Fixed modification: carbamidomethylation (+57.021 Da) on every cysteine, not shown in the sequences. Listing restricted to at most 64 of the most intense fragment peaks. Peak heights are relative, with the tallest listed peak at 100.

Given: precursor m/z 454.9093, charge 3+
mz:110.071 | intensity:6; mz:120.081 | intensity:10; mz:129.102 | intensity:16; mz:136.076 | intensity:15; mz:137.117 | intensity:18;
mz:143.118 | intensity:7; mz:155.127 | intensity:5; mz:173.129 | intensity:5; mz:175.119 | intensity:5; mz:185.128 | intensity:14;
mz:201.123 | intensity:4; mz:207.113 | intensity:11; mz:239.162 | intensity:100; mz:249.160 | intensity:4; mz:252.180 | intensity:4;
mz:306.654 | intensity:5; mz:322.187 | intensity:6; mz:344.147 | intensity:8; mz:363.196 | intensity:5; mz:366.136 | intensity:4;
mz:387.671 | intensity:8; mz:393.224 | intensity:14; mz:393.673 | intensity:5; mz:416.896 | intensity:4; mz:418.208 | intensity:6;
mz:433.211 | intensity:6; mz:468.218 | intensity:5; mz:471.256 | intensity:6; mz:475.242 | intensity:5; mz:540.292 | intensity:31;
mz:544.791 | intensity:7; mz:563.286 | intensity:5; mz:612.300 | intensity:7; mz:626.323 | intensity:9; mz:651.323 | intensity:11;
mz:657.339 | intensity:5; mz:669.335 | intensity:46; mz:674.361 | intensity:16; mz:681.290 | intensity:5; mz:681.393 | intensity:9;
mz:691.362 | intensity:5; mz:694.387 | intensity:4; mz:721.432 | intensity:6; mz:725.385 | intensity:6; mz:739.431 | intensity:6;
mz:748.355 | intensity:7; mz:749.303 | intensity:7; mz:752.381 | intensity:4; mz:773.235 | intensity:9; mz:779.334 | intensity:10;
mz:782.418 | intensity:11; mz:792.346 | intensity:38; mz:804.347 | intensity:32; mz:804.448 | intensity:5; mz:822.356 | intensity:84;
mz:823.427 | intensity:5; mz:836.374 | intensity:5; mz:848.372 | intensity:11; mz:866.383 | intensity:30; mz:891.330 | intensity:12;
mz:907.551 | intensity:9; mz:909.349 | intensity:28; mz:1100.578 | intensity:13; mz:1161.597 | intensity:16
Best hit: TK[Label:13C(6)15N(2)]DDIIEFAHR[Label:13C(6)15N(4)] - very high, 99%
PTMs: a heavy SILAC label on K2 and a heavy SILAC label on R11
Formula: C47[13C]12H93N11[15N]6O19
Mass error: +0.2 ppm
Intensity explained: 22%
Cleavages seen: 8 of 10
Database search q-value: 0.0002
Protein match: Protein disulfide-isomerase TMX3 (TMX3, Q96JJ7)
Residues: 118-128
Taxon: Homo sapiens
Neutral mass: 1361.706 Da
Order taken from the database: T1-K2
Peak labels: 185.128 y1 +R[Label:13C(6)15N(4)]; 322.187 y2 +H; 393.224 y3 +A; 540.292 y4 +F; 669.335 y5 +E; 782.418 y6 +I; 563.286 y9^2 +DDI; 468.218 b4; 694.387 b6 +II; 823.427 b7 +E; 651.323 y5-H2O; 344.147 internal DDI; 110.071 H immonium; 120.081 F immonium

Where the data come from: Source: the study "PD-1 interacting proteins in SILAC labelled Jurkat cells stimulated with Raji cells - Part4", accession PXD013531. Organism of origin: Homo sapiens. Experimental condition: strain: Jurkat T cells with heavy-labelled Raji B cells; material: PD-1-OST affinity-purified complexes from cell lysate; extract: Strep-Tactin affinity purification. Digested with trypsin. Source instrument: Orbitrap Fusion Lumos. Processing: isotope clusters collapsed and converted to charge 1; other peaks left as measured.